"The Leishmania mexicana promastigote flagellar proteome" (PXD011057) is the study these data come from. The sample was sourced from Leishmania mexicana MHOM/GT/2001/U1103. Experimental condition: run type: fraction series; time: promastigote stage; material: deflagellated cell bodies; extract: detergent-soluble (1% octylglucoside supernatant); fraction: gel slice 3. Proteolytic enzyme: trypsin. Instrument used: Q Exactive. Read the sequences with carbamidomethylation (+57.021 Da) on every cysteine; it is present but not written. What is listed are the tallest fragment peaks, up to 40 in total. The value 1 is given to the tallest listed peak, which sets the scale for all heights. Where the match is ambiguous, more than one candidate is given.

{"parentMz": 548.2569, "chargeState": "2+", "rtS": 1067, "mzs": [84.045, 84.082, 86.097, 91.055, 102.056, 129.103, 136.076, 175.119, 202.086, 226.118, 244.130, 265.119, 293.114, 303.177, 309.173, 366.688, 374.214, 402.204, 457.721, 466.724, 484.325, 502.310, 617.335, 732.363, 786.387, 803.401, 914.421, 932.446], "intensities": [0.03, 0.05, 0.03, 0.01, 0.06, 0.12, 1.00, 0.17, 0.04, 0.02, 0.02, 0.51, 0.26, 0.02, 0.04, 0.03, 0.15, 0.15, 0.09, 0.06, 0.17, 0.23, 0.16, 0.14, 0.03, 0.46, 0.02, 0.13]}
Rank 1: YEADDKAQR
Confidence in the match: 0.99
Formula: C45H70N14O18
Calculated mass: 1094.4993 Da
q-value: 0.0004
Observed mass: 1094.499 Da
Order taken from the database: none
Explained peaks: imm E-H2O 84.045; imm K-NH3 84.082; imm E 102.056; imm Y 136.076; y1 175.119; int DK 244.130; a2 265.119; b2 293.114; y2 303.177; y5++ 309.173; y6++ 366.688; y3 374.214; y7++ 402.204; y8-H2O++ 457.721; y8++ 466.724; y4 502.310; y5 617.335; y6 732.363; y7 803.401; y8 932.446